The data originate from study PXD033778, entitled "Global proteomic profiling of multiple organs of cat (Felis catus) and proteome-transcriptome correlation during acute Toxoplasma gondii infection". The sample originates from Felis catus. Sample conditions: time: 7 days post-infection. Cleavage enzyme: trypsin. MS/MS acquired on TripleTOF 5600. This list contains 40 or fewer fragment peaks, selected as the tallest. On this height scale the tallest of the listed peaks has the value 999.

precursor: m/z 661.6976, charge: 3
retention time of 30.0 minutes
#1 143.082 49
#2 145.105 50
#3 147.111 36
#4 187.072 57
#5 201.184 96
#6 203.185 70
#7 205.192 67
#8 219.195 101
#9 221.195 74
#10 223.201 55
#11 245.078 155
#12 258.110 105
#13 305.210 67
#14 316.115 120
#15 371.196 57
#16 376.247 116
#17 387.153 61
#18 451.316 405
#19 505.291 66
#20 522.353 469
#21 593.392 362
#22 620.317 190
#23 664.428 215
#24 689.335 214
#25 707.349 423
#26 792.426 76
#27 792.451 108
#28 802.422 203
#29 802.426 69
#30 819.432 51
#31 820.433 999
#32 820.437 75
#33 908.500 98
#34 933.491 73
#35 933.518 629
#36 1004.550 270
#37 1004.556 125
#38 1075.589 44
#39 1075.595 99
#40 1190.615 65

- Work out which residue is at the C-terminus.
  K, lysine.

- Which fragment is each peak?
  451.316 y1
522.353 y2
593.392 y3
664.428 y4
908.500 y6
376.247 b1
505.291 b2
620.317 b3
707.349 b4
820.437 b5
933.518 b6
1004.556 b7
1075.595 b8
1190.615 b9
689.335 b4-H2O
802.426 b5-H2O
143.082 int(AA)
187.072 int(AD)
245.078 int(ED)
258.110 int(AAD)
316.115 int(ADE)
387.153 int(AADE)
305.210 cleaved tag

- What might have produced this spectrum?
  [iTRAQ8plex]-AEDSLLAADEAAAK[iTRAQ8plex]
Confidence in the match: near certain

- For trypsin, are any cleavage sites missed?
  None.

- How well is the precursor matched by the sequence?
  The calculated m/z is 661.7000, so the error is -3.6 ppm.